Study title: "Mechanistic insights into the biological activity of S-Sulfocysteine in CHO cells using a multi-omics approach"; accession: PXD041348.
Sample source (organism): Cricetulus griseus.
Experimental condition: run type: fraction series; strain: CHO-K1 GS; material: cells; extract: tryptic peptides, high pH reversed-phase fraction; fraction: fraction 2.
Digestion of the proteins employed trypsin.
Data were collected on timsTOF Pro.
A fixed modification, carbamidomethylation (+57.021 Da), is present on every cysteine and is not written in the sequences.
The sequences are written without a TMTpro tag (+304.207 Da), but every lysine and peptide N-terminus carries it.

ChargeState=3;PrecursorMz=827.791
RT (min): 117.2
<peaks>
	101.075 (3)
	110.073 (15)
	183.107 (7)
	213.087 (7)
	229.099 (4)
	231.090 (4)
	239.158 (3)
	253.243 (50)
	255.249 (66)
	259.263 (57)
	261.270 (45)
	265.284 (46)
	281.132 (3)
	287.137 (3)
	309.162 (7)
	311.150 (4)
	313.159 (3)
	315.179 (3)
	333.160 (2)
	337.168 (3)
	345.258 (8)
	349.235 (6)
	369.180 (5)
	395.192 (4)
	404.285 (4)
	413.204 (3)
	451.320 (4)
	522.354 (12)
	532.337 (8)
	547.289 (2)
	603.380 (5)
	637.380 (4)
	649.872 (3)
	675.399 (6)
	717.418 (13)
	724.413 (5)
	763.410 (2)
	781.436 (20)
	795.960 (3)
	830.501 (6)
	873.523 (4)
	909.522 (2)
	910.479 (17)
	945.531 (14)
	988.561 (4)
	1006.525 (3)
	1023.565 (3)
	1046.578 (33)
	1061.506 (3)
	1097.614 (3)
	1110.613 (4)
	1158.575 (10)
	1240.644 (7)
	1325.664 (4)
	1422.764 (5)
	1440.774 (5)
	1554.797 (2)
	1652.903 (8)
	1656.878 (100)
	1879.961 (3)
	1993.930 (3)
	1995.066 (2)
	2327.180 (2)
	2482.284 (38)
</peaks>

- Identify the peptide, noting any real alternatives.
  VQANLDTPDISIEGSDAK
Probability correct: 0.90

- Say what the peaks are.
  1046.578: b7 | 781.436: y5 | 910.479: y6 | 945.531: b6 | 717.418: b4 | 522.354: y2 | 532.337: b2 | 1240.644: b9-H2O | 830.501: b5 | 1440.774: b11-H2O | 724.413: y4 | 603.380: b3 | 451.320: y1 | 1110.613: y8 | 637.380: y3 | 404.285: b1 | 1023.565: y7 | 413.204: internal PDIS | 1006.525: y7-NH3 | 547.289: y8-NH3²⁺

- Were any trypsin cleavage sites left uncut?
  No missed cleavages.